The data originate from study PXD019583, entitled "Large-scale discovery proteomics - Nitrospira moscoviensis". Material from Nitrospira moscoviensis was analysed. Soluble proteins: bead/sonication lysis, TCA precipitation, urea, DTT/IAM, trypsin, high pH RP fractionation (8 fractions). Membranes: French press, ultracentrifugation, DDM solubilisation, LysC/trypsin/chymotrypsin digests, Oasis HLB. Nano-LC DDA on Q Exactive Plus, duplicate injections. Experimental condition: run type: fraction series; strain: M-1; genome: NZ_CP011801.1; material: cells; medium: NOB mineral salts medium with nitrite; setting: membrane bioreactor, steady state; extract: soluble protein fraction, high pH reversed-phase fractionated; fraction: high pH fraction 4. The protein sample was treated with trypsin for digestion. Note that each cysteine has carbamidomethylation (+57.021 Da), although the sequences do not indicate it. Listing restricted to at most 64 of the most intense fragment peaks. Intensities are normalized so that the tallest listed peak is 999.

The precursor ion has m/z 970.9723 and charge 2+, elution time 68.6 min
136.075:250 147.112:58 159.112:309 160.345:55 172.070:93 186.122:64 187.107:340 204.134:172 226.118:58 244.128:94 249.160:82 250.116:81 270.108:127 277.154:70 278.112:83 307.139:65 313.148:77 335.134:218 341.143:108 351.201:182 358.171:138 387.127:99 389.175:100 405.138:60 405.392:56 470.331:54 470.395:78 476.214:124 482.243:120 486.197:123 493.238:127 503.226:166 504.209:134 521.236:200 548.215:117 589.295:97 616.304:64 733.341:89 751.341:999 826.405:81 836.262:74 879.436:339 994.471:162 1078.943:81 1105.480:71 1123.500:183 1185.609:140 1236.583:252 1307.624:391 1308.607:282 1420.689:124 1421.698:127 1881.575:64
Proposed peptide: SVGNYIALEDKPGDMFGK, almost certain, 99%
Formula: C86H133N21O28S
Share of listed intensity explained: 75%
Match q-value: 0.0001
Taxon: Nitrospira moscoviensis
Annotated peaks: 751.34 (y7); 1307.62 (y12); 187.11 (b2); 879.44 (y8); 159.11 (a2); 1236.58 (y11); 136.08 (immonium Y); 335.13 (int GNY); 521.24 (b5); 1123.50 (y10); 351.20 (y3); 204.13 (y2); 503.23 (b5-18); 994.47 (y9); 358.17 (b4); 504.21 (b5-17); 493.24 (a5); 270.11 (int PGD); 482.24 (y4); 548.22 (int PGDMF); 341.14 (b4-17); 244.13 (b3); 172.07 (int GN); 733.34 (y7-18); 278.11 (int NY); 249.16 (int YI-28); 250.12 (int NY-28); 1105.48 (y10-18); 277.15 (int YI); 186.12 (y2-18); 616.30 (b6-18); 226.12 (b3-18); 147.11 (y1)